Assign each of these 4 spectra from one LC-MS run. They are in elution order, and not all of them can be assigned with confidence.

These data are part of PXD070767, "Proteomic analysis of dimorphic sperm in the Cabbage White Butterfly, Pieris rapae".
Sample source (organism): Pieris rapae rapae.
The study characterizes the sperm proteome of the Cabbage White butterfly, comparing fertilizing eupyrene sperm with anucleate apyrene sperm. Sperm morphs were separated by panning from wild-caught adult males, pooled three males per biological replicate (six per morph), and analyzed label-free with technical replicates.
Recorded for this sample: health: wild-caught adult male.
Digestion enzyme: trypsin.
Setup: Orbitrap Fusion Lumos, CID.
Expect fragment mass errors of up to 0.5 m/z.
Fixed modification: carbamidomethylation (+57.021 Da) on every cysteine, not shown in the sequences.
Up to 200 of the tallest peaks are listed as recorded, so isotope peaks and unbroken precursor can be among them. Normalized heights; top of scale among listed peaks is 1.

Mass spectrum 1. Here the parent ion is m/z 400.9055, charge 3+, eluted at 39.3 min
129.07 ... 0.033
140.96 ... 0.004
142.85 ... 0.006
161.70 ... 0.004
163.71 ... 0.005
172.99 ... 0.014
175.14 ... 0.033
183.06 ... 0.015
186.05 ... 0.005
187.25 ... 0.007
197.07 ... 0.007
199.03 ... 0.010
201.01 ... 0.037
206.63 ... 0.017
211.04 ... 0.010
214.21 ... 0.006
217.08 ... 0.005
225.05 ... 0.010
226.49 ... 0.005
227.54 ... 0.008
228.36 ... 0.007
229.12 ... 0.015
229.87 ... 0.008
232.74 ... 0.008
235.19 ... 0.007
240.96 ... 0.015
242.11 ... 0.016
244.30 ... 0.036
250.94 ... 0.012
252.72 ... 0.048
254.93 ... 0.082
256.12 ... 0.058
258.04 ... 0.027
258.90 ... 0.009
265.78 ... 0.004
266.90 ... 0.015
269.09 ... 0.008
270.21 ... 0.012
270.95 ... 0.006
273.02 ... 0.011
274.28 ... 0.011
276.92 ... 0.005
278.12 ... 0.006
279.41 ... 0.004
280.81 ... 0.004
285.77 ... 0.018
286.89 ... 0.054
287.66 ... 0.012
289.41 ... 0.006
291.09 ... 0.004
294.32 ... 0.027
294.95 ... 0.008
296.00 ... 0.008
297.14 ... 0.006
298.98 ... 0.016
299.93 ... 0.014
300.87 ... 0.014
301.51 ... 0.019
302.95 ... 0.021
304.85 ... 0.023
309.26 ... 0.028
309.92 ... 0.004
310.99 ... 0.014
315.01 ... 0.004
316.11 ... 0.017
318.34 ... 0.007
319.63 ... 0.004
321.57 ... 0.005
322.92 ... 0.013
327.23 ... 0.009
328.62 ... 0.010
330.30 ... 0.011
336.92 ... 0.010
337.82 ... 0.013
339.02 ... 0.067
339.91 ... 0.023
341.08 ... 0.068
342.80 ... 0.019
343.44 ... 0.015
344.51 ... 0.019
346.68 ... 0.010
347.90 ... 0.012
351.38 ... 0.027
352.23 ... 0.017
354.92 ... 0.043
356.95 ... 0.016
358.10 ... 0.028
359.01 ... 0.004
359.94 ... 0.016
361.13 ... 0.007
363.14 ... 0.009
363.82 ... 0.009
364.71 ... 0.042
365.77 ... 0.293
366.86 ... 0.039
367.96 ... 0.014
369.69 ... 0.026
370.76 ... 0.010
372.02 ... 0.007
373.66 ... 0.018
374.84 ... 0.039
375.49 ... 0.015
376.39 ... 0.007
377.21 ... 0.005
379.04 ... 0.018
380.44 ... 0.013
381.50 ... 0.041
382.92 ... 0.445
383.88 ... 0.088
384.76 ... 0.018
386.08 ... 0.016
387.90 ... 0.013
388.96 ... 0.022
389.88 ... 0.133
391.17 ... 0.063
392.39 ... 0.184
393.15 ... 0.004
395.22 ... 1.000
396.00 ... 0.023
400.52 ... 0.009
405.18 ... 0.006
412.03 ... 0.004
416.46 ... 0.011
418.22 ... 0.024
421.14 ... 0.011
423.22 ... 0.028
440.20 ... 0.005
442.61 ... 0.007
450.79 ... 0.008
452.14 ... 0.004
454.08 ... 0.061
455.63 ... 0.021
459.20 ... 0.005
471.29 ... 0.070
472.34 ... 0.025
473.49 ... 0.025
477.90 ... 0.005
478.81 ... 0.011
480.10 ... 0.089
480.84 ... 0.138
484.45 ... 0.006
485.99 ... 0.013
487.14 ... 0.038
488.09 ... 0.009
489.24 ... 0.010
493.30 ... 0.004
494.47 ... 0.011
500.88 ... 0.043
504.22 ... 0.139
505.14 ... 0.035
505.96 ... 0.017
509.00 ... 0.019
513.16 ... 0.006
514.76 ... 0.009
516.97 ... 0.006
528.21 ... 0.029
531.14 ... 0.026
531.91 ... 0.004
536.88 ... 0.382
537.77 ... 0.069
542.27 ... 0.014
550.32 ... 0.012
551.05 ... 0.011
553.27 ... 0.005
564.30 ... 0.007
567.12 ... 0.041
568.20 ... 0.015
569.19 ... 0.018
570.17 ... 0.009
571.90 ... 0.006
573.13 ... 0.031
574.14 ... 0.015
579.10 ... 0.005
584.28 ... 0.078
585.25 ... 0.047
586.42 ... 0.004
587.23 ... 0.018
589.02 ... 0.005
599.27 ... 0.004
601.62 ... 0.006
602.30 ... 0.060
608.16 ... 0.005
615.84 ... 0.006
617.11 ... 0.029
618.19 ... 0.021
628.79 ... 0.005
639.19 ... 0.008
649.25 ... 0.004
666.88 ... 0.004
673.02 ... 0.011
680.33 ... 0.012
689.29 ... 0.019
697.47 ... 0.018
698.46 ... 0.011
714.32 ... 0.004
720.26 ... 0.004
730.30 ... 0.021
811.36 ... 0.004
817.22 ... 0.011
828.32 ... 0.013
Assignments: y1+ = 175.14, y4+ = 504.22, y5++ = 309.26, y6+ = 730.30, y6++ = 365.77, y7++ = 423.22, y8++ = 480.10, y9++ = 536.88, b5+ = 584.28, prec-H2O+++ = 395.22, y4+ M+1 = 505.14
Best match: KLNDLLNSKR
Certainty: secure, 98%
Share of listed intensity explained: 35%
Precursor neutral mass: 1199.695 Da

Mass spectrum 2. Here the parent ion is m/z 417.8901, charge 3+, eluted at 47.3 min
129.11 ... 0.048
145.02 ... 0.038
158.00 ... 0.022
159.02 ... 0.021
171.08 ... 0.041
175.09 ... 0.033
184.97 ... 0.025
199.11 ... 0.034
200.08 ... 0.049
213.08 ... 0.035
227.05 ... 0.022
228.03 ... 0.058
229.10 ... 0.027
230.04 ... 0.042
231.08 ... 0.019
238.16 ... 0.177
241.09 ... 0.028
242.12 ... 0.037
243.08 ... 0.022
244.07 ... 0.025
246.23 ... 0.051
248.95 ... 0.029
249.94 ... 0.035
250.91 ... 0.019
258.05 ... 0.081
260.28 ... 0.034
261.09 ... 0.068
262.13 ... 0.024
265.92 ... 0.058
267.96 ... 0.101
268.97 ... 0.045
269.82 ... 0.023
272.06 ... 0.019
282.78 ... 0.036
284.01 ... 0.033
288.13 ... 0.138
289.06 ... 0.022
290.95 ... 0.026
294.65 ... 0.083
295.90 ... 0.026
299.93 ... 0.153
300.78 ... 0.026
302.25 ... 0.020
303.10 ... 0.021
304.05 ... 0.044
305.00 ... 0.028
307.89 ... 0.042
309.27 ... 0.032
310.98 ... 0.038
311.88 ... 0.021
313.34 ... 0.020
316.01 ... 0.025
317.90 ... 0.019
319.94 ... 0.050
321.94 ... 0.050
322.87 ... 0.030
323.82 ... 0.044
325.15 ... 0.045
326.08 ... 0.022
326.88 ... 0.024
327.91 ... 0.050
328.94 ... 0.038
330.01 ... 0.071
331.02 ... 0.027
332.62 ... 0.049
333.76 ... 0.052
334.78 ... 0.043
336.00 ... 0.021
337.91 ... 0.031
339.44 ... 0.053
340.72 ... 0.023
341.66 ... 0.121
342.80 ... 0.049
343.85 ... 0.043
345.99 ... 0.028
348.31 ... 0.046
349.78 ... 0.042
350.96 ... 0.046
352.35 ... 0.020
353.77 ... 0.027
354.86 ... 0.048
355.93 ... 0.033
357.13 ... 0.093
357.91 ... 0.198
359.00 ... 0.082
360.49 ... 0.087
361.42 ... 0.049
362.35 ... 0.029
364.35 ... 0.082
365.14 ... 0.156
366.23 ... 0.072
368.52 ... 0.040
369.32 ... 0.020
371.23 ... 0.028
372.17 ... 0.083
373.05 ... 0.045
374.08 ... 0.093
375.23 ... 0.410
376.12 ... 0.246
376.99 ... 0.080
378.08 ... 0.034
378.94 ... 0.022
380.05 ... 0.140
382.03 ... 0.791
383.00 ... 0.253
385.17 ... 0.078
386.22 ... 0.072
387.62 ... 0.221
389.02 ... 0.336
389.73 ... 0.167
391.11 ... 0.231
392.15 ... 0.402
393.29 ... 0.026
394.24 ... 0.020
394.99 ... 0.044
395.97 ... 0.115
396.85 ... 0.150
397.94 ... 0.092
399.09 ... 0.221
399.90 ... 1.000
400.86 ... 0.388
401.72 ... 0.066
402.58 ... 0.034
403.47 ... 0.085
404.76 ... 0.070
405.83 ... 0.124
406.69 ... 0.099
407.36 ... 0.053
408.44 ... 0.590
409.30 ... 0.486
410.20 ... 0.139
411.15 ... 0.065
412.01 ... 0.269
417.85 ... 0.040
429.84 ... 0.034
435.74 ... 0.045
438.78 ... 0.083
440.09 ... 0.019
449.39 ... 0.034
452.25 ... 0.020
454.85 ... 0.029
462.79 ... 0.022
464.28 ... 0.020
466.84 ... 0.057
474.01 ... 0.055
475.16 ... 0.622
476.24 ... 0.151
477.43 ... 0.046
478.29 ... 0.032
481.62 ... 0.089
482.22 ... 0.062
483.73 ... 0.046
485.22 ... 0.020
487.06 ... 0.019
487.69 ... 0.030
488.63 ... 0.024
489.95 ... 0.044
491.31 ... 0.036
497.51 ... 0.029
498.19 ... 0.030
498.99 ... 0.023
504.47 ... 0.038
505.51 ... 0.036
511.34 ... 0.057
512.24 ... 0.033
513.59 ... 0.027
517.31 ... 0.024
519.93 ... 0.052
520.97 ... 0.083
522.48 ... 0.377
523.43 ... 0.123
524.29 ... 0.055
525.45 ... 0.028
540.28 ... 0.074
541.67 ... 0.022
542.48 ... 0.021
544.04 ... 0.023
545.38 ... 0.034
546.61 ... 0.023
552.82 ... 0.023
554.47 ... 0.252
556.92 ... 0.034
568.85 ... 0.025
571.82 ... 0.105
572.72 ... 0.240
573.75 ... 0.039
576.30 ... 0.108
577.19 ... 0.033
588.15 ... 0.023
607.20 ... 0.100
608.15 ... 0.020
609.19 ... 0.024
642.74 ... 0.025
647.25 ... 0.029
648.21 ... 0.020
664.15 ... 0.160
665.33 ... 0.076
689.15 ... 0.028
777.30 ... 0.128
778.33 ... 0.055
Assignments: y2+ = 261.09, y4+ = 475.16, y5++ = 294.65, y9++ = 554.47, b2+ = 145.02, b3+ = 258.05, b6+ = 664.15, b7+ = 777.30, b7++ = 389.02, b8++ = 438.78, prec-H2O+++ = 412.01, y4+ M+1 = 476.24, b6+ M+1 = 665.33, b7+ M+1 = 778.33
Best match: GSLKYDIVDNK
Certainty: favoured, 80%
Precursor neutral mass: 1250.648 Da

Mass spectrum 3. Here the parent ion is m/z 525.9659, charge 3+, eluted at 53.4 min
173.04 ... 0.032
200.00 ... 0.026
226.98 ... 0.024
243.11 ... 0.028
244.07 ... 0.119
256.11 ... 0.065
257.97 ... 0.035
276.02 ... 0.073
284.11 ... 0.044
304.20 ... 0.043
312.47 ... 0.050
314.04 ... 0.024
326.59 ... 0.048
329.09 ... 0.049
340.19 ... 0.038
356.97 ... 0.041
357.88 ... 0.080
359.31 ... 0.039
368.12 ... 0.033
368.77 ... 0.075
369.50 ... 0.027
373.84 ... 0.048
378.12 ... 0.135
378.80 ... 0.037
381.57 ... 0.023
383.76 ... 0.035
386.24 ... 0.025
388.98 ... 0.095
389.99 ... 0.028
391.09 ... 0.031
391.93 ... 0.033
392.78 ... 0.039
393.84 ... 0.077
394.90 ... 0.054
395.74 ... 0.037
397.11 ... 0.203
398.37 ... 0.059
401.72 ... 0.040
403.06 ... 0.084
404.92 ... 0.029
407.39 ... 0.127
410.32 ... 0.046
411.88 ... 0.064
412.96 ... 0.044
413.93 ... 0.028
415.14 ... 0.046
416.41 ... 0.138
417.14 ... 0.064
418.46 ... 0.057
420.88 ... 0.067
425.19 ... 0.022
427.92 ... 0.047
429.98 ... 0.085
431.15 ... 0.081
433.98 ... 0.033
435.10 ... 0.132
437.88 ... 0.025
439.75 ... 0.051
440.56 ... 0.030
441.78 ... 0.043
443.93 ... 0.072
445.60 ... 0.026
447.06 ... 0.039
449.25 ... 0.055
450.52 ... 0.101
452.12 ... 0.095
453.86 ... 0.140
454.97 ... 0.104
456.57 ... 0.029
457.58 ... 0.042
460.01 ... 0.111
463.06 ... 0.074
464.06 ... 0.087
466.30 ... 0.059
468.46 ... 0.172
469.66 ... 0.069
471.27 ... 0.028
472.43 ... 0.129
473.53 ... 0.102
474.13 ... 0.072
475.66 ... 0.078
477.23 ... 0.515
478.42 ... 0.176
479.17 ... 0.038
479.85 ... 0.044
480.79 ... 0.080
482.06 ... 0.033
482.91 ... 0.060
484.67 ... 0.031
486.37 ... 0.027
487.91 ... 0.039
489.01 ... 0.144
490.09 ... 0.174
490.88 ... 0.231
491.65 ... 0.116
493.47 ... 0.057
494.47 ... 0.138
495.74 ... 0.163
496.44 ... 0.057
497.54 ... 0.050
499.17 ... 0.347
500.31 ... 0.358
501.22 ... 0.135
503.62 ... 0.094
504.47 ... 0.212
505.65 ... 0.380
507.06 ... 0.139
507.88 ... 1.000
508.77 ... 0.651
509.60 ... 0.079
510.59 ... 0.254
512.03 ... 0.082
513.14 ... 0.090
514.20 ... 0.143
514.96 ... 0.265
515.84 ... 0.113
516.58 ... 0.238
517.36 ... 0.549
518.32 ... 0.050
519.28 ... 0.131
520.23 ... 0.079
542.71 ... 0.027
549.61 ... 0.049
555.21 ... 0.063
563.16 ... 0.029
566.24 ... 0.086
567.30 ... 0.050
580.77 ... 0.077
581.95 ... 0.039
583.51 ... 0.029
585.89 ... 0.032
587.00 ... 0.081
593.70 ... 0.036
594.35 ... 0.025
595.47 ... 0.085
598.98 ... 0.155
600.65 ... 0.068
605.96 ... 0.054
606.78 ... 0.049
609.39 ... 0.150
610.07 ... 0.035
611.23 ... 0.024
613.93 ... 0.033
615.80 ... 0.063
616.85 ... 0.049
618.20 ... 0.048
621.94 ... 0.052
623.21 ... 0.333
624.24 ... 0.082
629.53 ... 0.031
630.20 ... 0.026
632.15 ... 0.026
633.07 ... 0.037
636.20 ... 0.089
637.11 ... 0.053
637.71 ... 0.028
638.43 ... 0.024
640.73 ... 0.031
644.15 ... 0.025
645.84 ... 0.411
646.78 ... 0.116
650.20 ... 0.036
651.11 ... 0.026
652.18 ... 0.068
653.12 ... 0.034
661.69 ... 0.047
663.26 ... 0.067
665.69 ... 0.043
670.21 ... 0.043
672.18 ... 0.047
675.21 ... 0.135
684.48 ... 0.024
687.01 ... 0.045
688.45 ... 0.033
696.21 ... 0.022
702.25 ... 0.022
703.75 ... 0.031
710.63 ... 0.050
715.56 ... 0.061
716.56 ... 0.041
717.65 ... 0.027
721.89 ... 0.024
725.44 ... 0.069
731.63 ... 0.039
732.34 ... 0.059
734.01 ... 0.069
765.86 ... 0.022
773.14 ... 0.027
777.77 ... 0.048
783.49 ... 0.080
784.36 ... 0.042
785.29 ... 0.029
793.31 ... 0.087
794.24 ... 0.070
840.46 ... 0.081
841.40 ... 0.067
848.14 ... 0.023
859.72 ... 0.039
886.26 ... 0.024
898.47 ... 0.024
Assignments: y3+ = 403.06, y4+ = 566.24, y5+ = 623.21, y7+ = 793.31, y8++ = 453.86, y9++ = 510.59, y12++ = 675.21, b7+ = 783.49, b8+ = 840.46, b9++ = 477.23, b10++ = 505.65, y5+ M+1 = 624.24, b7+ M+1 = 784.36
Best match: INNKSLIGLGYQQK
Certainty: favoured, 75%
Precursor neutral mass: 1574.876 Da

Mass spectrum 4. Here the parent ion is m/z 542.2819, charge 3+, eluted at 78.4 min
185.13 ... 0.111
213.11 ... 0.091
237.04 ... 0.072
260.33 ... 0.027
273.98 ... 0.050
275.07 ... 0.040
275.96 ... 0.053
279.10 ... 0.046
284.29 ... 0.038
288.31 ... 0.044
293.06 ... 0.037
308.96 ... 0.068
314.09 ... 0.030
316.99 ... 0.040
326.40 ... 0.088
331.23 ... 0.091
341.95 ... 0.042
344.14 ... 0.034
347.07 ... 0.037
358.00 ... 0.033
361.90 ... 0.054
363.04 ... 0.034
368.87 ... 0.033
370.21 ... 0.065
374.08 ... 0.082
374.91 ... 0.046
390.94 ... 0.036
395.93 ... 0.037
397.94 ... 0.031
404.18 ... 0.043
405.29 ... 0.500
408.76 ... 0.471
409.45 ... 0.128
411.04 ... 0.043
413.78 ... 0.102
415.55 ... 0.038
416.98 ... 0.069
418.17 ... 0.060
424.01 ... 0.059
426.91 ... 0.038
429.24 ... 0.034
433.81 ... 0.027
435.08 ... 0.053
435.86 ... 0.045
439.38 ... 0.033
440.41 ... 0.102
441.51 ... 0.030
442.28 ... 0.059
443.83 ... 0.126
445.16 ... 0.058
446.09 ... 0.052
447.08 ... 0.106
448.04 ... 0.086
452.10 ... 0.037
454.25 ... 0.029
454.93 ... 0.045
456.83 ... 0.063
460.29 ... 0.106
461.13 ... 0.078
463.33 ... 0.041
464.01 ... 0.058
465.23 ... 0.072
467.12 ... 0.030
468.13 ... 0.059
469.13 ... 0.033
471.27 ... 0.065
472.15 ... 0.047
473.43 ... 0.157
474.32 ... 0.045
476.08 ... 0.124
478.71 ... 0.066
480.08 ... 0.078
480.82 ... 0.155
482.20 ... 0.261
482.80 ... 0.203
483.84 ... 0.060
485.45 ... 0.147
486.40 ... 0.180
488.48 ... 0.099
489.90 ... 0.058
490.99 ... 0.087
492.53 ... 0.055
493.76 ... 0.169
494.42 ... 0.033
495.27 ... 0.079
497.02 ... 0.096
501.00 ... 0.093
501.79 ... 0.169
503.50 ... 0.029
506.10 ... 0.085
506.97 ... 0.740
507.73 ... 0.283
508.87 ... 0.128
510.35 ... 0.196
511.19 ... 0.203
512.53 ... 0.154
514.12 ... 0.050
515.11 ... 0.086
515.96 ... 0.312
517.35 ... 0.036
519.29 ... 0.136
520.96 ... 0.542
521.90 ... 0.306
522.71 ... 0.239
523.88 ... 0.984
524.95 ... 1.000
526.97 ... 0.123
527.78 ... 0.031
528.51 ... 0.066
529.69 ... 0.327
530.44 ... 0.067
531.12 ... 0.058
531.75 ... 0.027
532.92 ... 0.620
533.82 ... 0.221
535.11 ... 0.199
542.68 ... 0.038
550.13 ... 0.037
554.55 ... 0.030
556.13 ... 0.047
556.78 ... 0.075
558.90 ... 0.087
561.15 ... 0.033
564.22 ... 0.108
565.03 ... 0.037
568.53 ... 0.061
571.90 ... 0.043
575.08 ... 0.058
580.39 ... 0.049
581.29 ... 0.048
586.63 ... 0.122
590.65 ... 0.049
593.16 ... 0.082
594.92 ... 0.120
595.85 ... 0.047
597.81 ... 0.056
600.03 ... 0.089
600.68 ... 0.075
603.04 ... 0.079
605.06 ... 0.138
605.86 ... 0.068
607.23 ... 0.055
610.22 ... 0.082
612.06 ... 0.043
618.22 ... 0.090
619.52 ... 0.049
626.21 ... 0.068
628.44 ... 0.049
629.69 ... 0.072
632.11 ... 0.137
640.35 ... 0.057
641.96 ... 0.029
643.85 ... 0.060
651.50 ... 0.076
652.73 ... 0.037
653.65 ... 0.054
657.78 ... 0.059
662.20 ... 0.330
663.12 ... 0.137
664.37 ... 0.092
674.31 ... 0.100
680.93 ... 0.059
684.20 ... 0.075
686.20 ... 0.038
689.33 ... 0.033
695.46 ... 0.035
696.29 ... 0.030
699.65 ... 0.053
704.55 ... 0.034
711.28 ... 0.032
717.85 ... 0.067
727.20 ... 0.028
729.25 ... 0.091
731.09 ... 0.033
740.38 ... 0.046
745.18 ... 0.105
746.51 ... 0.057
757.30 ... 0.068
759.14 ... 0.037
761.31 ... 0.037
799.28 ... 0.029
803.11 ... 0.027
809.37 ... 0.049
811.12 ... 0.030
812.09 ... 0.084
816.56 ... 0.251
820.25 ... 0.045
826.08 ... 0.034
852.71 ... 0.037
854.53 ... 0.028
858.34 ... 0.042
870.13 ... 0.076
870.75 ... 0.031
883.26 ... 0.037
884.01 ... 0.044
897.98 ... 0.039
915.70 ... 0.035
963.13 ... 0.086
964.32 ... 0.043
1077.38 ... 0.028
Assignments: y4+ = 476.08, y5+ = 605.06, y6+ = 662.20, y7+ = 809.37, y7++ = 405.29, y10++ = 532.92, b8+ = 816.56, b8++ = 408.76, b9++ = 482.20, b10++ = 511.19, y10-H2O++ = 523.88, y5+ M+1 = 605.86
Best match: KATIFALAFGEDADR
Certainty: uncertain, 60%
Precursor neutral mass: 1623.824 Da